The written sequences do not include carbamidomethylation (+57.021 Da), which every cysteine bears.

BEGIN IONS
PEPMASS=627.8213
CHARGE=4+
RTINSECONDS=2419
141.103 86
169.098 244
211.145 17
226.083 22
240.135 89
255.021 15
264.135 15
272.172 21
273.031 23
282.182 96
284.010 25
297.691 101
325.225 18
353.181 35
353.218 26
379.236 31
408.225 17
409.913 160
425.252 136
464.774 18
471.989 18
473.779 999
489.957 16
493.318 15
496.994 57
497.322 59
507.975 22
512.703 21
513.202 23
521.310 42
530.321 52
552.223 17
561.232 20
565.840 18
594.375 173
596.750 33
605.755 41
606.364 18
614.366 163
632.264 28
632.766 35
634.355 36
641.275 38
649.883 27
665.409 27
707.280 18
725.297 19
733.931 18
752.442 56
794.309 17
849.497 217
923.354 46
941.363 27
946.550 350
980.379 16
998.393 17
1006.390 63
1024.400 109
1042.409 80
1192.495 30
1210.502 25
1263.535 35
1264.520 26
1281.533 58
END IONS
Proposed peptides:
* ENTENHSETPAAPALPPSAPPKPR (confidence 0.99)
Mods: none; Elemental formula: C108H170N32O37; Monoisotopic mass: 2507.2405 Da; Protein: Phosphatase and actin regulator 2 (PHACTR2, O75167); Position in protein: 141-164; Organism: Homo sapiens; Order not fixed by the main ion series: E1-E8, P10-A11, P21-K22, P23-R24
Fragment matches: internal PA-28 141.103, internal PA 169.098, internal LP 211.145, b2-18 226.083, internal PAA 240.135, y2 272.172, internal PAL 282.182, y5^2 297.691, internal PPSA 353.181, internal APAL 353.218, internal PALP 379.236, internal PAAPA 408.225, y12^3 409.913, y8^2 425.252, y9-18^2 464.774, y9^2 473.779, y4 497.322, b9-18^2 512.703, b9-18^2 isotope 513.202, y10-18^2 521.310, y10^2 530.321, b10-18^2 561.232, y11^2 565.840, y5 594.375, b11-18^2 596.750, b11^2 605.755, y12^2 614.366, b12-18^2 632.264, b12-17^2 632.766, b12^2 641.275, y13^2 649.883, y6 665.409, b6-18 707.280, y15^2 733.931, y7 752.442, b7-18 794.309, y8 849.497, b8-18 923.354, b8 941.363, y9 946.550, b9-18 1024.400, b9 1042.409, b11-18 1192.495, b11 1210.502, b12-18 1263.535, b12-17 1264.520, b12 1281.533

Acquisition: Derived from Homo sapiens. The protease used was trypsin. Acquired with HCD fragmentation.